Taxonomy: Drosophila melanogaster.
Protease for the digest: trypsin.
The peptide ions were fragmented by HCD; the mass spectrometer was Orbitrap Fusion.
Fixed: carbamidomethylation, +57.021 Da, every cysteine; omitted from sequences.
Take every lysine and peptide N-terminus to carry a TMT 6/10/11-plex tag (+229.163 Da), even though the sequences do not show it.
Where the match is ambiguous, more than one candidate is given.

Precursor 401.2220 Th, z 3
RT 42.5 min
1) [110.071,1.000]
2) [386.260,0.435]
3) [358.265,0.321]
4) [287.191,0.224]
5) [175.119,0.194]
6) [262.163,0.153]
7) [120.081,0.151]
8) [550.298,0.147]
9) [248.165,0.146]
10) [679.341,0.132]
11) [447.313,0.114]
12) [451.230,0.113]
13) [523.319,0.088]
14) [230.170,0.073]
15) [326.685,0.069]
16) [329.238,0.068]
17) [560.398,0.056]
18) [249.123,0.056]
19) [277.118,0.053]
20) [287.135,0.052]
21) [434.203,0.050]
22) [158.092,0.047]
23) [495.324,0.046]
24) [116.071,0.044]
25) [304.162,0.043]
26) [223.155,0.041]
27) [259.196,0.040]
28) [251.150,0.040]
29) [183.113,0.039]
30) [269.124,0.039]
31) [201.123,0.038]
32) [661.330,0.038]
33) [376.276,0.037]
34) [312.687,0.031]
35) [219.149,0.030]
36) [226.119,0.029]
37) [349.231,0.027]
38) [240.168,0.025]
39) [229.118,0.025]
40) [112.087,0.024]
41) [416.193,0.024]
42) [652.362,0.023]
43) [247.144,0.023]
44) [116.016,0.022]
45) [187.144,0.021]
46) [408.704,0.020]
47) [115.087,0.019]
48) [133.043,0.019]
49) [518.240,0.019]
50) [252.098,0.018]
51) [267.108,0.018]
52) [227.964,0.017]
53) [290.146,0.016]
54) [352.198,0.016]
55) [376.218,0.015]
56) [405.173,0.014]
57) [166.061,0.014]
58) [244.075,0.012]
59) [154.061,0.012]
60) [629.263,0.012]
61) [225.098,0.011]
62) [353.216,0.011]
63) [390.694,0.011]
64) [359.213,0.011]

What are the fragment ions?
- 175.119: y1+ +R
- 304.162: y2+ +E
- 451.230: y3+ +F
- 226.119: y3++
- 550.298: y4+ +V
- 679.341: y5+ +E
- 408.704: y6++ +H
- 287.191: b1+ +G
- 386.260: b2+ +V
- 523.319: b3+ +H
- 262.163: b3++
- 652.362: b4+ +E
- 326.685: b4++
- 376.218: b5++ +V
- 158.092: y1-NH3+
- 287.135: y2-NH3+
- 434.203: y3-NH3+
- 661.330: y5-H2O+
- 259.196: a1+
- 358.265: a2+
- 495.324: a3+
- 201.123: int EV-CO
- 219.149: int VF-CO
- 229.118: int EV
- 247.144: int VF
- 249.123: int FE-CO
- 267.108: int HE
- 277.118: int FE
- 110.071: Imm-H
- 112.087: Imm-R-NH3
- 120.081: Imm-F
- 230.170: intact tag

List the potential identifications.
GVHEVFER
Conf.: confident, 99%

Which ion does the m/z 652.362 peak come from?
m/z 652.362 corresponds to b4+, i.e. the first 4 residues (GVHE), charge 1+.

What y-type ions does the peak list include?
y1, y2, y3, y4, y5 and y6.